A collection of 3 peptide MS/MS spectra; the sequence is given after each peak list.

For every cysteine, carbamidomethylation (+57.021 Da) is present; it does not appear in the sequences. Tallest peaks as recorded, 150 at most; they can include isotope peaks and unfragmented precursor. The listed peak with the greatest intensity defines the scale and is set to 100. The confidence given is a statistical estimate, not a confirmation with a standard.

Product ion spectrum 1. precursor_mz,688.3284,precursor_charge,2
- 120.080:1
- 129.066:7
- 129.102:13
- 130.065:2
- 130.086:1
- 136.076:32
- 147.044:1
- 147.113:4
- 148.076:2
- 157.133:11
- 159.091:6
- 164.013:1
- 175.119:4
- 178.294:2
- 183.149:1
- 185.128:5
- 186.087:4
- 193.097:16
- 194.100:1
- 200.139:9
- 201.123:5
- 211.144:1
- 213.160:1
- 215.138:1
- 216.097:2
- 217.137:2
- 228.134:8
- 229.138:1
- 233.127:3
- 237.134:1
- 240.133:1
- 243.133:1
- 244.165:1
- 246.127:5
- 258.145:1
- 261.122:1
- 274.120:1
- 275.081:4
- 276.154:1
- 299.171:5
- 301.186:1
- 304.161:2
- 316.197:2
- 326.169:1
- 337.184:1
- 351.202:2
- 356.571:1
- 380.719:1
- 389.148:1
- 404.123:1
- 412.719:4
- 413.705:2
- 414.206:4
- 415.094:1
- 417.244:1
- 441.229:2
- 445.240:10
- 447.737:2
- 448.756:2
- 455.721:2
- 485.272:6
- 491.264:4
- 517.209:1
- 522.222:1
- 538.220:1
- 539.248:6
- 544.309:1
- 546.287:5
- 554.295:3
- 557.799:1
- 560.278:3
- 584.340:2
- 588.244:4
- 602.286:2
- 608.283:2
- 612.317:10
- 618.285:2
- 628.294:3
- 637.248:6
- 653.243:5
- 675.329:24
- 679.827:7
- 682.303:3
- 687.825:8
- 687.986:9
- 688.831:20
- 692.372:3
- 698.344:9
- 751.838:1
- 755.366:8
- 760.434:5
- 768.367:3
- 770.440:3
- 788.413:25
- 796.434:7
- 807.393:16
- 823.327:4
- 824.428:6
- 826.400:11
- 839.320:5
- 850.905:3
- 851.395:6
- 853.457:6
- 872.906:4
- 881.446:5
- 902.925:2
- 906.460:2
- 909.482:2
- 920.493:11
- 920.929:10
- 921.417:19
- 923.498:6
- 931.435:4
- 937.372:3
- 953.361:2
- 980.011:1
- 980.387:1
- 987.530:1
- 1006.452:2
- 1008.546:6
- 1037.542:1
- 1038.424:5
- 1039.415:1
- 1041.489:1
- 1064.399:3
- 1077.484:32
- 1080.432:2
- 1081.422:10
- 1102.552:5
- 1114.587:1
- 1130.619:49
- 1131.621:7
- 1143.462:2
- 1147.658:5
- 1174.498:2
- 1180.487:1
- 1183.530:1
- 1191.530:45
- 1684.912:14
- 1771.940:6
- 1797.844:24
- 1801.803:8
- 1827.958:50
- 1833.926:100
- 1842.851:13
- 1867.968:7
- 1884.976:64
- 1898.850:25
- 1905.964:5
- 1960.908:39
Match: ALNCEIEELER
Probability correct: 99%
Alternatives: none in contention
Interpreted peaks:
- a2, 157.133
- y1, 175.119
- b2, 185.128
- b3, 299.171
- y2, 304.161
- y3, 417.244
- y8++, 539.248
- y4, 546.287
- b5, 588.244
- y5, 675.329
- y6, 788.413
- y8, 1077.484
- y9-NH3, 1174.498
- b10-H2O, 1183.530
- y9, 1191.530

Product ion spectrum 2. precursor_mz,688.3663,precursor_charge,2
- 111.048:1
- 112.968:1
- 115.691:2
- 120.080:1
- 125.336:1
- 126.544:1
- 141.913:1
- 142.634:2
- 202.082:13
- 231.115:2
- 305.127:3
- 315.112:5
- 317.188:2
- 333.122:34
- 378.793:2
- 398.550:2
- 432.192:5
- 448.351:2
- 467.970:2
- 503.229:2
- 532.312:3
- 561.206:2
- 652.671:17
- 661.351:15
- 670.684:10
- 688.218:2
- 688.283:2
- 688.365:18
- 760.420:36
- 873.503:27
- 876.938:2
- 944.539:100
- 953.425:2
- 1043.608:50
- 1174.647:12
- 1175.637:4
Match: NSMVALVENLASK
Probability correct: 99%
Alternatives: none in contention
Interpreted peaks:
- b2, 202.082
- internal MV, 231.115
- a3, 305.127
- b3-H2O, 315.112
- b3, 333.122
- b4, 432.192
- b5, 503.229
- y5, 532.312
- y6, 661.351
- precursor++, 688.365
- y7, 760.420
- y8, 873.503
- y9, 944.539
- y10, 1043.608
- y11, 1174.647

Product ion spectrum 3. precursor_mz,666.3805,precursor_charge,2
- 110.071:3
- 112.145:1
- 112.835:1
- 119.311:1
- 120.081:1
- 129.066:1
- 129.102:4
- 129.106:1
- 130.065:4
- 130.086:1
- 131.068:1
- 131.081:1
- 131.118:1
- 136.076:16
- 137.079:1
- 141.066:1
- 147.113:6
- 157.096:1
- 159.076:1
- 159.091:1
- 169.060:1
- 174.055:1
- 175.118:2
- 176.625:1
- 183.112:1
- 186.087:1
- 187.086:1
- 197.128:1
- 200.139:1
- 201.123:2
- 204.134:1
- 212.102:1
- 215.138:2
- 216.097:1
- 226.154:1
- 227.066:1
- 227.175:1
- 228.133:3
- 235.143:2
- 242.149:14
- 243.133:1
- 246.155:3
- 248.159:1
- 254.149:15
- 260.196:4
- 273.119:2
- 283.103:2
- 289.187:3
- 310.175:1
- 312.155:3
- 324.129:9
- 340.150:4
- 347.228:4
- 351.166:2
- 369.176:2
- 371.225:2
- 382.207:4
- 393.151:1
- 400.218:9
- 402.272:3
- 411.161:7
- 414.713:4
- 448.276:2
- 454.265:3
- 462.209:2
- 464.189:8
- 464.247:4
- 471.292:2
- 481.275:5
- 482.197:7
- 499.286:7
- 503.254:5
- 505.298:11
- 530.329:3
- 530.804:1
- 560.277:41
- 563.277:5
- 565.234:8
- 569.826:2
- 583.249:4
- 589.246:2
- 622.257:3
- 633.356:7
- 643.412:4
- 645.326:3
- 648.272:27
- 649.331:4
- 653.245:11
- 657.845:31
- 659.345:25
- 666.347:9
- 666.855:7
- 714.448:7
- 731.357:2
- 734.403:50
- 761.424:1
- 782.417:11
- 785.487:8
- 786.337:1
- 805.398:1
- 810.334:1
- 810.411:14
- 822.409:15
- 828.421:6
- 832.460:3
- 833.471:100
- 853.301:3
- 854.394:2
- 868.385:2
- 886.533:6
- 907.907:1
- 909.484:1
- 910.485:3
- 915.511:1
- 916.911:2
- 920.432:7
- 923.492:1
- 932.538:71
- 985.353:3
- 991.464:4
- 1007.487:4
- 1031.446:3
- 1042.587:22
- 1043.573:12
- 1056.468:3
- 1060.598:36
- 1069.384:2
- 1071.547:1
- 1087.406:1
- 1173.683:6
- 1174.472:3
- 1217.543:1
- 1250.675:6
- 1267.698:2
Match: GTIQVVTQGTSLK
Probability correct: 99%
Alternatives: none in contention
Interpreted peaks:
- y1-H2O, 129.102
- y1-NH3, 130.086
- a2, 131.081
- b2-H2O, 141.066
- y1, 147.113
- b2, 159.076
- internal VT-H2O, 183.112
- internal QG, 186.087
- internal TI-H2O, 197.128
- internal QV-CO, 200.139
- internal VT, 201.123
- internal TI, 215.138
- internal QV, 228.133
- internal IQ, 242.149
- b3-H2O, 254.149
- y2, 260.196
- y3, 347.228
- b4-H2O, 382.207
- b4, 400.218
- y4, 448.276
- a5, 471.292
- b5-H2O, 481.275
- b5, 499.286
- y5, 505.298
- y10++, 530.804
- y6, 633.356
- y7, 734.403
- y8, 833.471
- y9-NH3, 915.511
- y9, 932.538
- y10-H2O, 1042.587
- y10-NH3, 1043.573
- y10, 1060.598
- y11, 1173.683

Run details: The sample under study is from Mus musculus. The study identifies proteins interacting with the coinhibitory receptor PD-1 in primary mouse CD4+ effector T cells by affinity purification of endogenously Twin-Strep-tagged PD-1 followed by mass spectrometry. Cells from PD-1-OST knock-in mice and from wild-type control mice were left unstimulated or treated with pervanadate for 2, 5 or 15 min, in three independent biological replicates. Short-term expanded CD4+ T cells were lysed in n-dodecyl-β-maltoside buffer. Affinity purification was on Strep-Tactin beads with D-biotin elution, then tryptic digestion. Analysis was on an Orbitrap Fusion Lumos using DDA HCD for the spectral library and SWATH-MS for quantification. Digestion protease: trypsin. Mass spectrometer used: Orbitrap Fusion Lumos. Note that fragments of known charge are reported as if singly charged.